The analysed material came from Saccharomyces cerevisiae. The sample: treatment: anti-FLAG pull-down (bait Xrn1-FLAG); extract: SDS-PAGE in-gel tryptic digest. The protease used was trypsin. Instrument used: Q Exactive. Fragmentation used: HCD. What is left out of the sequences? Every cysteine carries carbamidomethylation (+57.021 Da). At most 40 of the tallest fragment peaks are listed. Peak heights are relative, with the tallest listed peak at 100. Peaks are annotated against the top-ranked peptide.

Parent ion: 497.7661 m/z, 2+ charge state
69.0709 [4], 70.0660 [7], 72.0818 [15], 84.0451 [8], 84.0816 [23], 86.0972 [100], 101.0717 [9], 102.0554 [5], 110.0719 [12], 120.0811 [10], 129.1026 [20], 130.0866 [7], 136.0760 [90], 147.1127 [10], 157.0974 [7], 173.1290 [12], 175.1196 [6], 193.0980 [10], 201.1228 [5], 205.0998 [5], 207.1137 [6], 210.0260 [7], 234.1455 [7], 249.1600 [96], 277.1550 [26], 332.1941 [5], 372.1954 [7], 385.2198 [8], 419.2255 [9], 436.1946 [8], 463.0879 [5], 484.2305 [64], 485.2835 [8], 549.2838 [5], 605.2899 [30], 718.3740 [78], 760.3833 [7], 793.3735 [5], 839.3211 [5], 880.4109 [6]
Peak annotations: y1 +K at 147.1127; y3 +GQ at 332.1941; y4 +S at 419.2255; y6 +GE at 605.2899; y7 +I at 718.3740; b2 +YI at 277.1550; y1-H2O at 129.1026; y1-NH3 at 130.0866; a2 at 249.1600; immonium E-H2O at 84.0451; immonium K-NH3 at 84.0816; immonium L/I at 86.0972; immonium Q at 101.0717; immonium E at 102.0554; immonium Y at 136.0760
Ranked matches:
* YIIGESGQK (confidence 0.99)
Formula: C44H71N11O15
Bond coverage: 5 of 8
Residues the ladder does not order: Y1-I2, G4-E5, G7-Q8